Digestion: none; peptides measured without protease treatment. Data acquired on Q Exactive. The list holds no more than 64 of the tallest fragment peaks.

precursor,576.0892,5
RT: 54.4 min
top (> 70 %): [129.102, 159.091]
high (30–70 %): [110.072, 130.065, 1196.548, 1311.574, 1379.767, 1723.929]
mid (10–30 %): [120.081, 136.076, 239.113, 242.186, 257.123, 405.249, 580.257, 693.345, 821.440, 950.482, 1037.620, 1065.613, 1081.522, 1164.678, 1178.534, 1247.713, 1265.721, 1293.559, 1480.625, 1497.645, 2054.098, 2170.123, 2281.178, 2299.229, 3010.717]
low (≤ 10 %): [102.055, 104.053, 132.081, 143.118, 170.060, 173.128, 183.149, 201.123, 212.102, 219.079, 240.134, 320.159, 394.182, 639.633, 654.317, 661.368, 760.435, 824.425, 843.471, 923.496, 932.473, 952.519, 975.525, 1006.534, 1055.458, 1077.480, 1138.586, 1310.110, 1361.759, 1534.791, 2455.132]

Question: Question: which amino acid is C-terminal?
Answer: Threonine (T)

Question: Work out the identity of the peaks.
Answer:
257.12  y2 +HT
394.18  y3 +H
580.26  y4 +W
693.35  y5 +I
821.44  y6 +K
950.48  y7 +E
1081.52  y8 +M
1196.55  y9 +D
1311.57  y10 +D
1497.65  y11 +W
242.19  b2 +LK
405.25  b3 +Y
1164.68  b10
1265.72  b11 +T
1379.77  b12 +N
102.06  y1-H2O
239.11  y2-H2O
932.47  y7-H2O
1178.53  y9-H2O
1293.56  y10-H2O
1480.63  y11-NH3
2455.13  y20-NH3
1247.71  b11-H2O
1361.76  b12-H2O
104.05  imm. M
110.07  imm. H
136.08  imm. Y
159.09  imm. W

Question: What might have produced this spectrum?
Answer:
1) LKYPIEHGIITNWDDMEKIWHHT, 0.98

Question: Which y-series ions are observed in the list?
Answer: y2, y3, y4, y5, y6, y7, y8, y9, y10 and y11.

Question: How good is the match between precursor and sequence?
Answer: Calculated m/z 576.0896 implies an error of -0.7 ppm.

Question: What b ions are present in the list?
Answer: b2, b3, b10, b11 and b12.

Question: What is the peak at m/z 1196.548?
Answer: The ion at m/z 1196.548 is y9, corresponding to the last 9 residues (DMEKIWHHT), charge 1+.